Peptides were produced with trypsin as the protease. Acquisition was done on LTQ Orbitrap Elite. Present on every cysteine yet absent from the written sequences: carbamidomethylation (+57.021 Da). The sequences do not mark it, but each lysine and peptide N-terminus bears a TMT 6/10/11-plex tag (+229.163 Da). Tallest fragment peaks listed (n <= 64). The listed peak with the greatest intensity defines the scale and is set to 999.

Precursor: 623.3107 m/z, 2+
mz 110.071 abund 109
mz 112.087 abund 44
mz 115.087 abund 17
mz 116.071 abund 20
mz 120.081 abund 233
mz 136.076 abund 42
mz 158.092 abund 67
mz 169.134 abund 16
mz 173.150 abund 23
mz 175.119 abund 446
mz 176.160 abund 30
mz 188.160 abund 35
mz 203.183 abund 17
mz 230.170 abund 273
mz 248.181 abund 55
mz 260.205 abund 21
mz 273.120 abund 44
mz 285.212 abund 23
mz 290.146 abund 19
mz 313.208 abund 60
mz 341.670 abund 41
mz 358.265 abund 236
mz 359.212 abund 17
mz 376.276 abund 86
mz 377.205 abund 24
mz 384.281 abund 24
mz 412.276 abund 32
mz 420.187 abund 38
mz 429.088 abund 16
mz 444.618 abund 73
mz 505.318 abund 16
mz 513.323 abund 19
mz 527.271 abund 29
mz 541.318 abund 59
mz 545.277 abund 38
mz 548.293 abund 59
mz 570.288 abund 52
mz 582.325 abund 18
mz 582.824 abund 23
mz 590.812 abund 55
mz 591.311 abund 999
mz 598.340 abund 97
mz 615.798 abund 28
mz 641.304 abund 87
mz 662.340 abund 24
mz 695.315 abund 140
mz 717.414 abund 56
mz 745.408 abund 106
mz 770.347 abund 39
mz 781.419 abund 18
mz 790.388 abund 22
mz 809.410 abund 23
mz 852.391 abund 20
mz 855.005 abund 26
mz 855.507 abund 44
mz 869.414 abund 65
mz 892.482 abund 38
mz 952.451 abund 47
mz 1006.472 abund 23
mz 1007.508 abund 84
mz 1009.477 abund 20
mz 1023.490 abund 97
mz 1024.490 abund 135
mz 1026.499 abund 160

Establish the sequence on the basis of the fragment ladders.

A precursor at m/z 623.3107 with charge 2+ means a neutral mass of 1244.607 Da.

y series, reading in from the C-terminus, initial value water plus a proton (19.018):
y1 175.119: +156.101 = R
y2 290.146: +115.027 = D
y ion 641.304: +351.158 = a gap of unknown composition
y ion 770.347: +129.043 = E
y ion 869.414: +99.067 = V
From the final y ion to the full peptide (MH+): 376.20 = M(+15.99) with the terminal +229.16

b ions in order from the N-terminus, measured from a proton (1.007):
b1 377.205: +376.198 = M(+15.99) with the terminal +229.16
b ion 662.340: +285.135 = maybe E + R, or V + W; order not shown
b ion 809.410: +147.070 = F
Step from the final b ion to the whole peptide (MH+ - H2O): 418.19 = a gap of unknown composition

Across the two ladders, b 662.340 to the complement of y 641.304: 57.02 = G
Across the two ladders, b 809.410 to the complement of y 290.146: 147.07 = F

The match is M[Oxidation]VEGFFDR (calculated mass 1244.606 Da).

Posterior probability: 0.99
Peak annotations: [(112.087, "imm R-NH3"), (120.081, "imm F"), (158.092, "y_1-NH3"), (175.119, "y_1"), (230.170, "intact tag"), (273.120, "y_2-NH3"), (290.146, "y_2"), (377.205, "b_1"), (412.276, "b_2-CH4SO"), (420.187, "y_3-NH3"), (541.318, "b_3-CH4SO"), (591.311, "precursor-CH4SO^2"), (598.340, "b_4-CH4SO"), (641.304, "y_5"), (662.340, "b_4"), (745.408, "b_5-CH4SO"), (770.347, "y_6"), (809.410, "b_5"), (852.391, "y_7-NH3"), (869.414, "y_7"), (892.482, "b_6-CH4SO"), (1007.508, "b_7-CH4SO")]